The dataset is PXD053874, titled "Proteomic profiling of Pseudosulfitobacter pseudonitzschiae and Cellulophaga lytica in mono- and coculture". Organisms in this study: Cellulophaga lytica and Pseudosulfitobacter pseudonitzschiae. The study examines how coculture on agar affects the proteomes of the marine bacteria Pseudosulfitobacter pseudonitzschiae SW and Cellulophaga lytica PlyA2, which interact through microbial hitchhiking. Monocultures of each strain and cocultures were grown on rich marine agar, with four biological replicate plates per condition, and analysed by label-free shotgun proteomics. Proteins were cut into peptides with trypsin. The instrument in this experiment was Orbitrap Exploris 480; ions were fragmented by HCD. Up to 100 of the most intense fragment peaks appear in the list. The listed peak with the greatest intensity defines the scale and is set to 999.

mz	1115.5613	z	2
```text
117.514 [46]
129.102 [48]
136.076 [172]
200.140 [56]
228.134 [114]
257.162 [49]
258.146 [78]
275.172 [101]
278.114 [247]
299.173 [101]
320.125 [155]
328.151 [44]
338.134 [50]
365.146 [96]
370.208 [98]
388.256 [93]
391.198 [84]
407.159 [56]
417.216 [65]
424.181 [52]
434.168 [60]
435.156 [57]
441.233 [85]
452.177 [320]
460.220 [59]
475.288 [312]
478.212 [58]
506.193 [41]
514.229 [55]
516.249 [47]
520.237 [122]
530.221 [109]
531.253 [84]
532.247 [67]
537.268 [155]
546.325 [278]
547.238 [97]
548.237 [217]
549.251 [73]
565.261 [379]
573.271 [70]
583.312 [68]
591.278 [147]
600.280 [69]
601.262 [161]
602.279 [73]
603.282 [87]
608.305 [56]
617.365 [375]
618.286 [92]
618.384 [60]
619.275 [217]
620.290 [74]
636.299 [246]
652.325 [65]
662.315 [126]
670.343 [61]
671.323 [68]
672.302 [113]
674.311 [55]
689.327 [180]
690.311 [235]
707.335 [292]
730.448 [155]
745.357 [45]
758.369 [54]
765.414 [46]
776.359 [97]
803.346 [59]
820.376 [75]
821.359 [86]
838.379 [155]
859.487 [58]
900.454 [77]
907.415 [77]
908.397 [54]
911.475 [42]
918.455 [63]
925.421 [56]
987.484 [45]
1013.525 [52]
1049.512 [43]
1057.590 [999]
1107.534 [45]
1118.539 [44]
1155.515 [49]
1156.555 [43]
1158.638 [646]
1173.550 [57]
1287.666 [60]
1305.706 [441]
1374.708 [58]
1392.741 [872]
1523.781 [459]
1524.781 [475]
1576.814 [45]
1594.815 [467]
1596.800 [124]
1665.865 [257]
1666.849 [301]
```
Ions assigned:
m/z 275.172: y2 +QK
m/z 388.256: y3 +I
m/z 475.288: y4 +S
m/z 546.325: y5 +A
m/z 617.365: y6 +A
m/z 730.448: y7 +I
m/z 859.487: y8 +E
m/z 1057.590: y10 +PT
m/z 1158.638: y11 +T
m/z 1305.706: y12 +F
m/z 1392.741: y13 +S
m/z 1523.781: y14 +M
m/z 1594.815: y15 +A
m/z 1665.865: y16 +A
m/z 338.134: b3 +SSY
m/z 452.177: b4 +N
m/z 565.261: b5 +L
m/z 636.299: b6 +A
m/z 707.335: b7 +A
m/z 838.379: b8 +M
m/z 129.102: y1-18
m/z 257.162: y2-18
m/z 258.146: y2-17
m/z 1576.814: y15-18
m/z 320.125: b3-18
m/z 434.168: b4-18
m/z 435.156: b4-17
m/z 548.237: b5-17
m/z 618.286: b6-18
m/z 619.275: b6-17
m/z 689.327: b7-18
m/z 690.311: b7-17
m/z 821.359: b8-17
m/z 1155.515: b11-18
m/z 424.181: a4
m/z 537.268: a5
m/z 608.305: a6
m/z 200.140: internal NL-28
m/z 228.134: internal NL
m/z 278.114: internal YN
m/z 299.173: internal NLA
m/z 328.151: internal PTE
m/z 365.146: internal SYN
m/z 370.208: internal NLAA
m/z 391.198: internal YNL
m/z 441.233: internal PTEI
m/z 583.312: internal PTEIAA
m/z 136.076: Y immonium
m/z 1524.781: y14 13C
Peptide: SSYNLAAMSFTPTEIAASIQK
Match confidence: very high, 99%
Mods: none
Chemical formula: C98H156N24O33S
Monoisotopic mass: 2229.0987 Da
Precursor error: +4.2 ppm
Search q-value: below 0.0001
From protein: L-threonine 3-dehydrogenase (Celly_1574, F0R9R6)
Protein positions: 238-258
Order not shown by the fragments: S1-Y3, P12-T13, Q20-K21